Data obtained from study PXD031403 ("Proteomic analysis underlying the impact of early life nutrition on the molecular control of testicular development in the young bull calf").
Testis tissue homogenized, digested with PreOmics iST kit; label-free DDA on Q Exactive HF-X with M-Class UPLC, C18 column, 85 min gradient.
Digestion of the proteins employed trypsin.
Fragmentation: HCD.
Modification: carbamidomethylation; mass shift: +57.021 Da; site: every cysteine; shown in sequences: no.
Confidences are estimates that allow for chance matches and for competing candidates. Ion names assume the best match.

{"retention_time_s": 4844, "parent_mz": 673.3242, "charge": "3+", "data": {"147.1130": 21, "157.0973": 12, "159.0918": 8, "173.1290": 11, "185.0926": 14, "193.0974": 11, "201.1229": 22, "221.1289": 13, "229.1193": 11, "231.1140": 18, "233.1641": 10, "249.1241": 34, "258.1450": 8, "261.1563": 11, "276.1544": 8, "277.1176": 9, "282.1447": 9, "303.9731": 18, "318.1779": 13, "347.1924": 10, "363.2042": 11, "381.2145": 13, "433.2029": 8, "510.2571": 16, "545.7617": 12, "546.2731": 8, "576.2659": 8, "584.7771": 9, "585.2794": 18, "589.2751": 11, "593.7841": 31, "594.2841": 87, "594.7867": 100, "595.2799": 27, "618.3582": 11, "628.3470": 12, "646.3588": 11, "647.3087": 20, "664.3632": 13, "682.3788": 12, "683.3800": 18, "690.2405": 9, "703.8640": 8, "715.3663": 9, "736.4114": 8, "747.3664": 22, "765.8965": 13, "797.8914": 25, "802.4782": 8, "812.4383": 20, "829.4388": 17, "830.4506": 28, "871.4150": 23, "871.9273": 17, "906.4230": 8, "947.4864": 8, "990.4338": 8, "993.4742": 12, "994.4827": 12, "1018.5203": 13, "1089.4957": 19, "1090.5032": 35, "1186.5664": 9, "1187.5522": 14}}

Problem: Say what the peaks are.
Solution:
ion	m/z
y1 +K	147.1130
y2 +E	276.1544
y3 +A	347.1924
y4 +Y	510.2571
y11++	647.3087
y13++ +SI	747.3664
y14++ +T	797.8914
y15++ +F	871.4150
b2 +EF	277.1176
y2-H2O	258.1450
y13-CH4SO++	715.3663
y14-CH4SO++	765.8965
a2	249.1241

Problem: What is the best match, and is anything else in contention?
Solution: EFFTSIGHM[+15.9949]TDLIYAEK
Assignment confidence: 0.98
Also possible: none

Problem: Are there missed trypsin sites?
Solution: Missed cleavages: none.

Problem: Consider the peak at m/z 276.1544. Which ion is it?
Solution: The ion observed at m/z 276.1544 is y2. It represents the last 2 residues (EK), charge 1+.

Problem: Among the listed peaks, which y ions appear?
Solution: y1, y2, y3, y4, y11, y13, y14 and y15.

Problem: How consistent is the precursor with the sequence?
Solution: The m/z should be 673.3240 in theory, so the error is +0.2 ppm.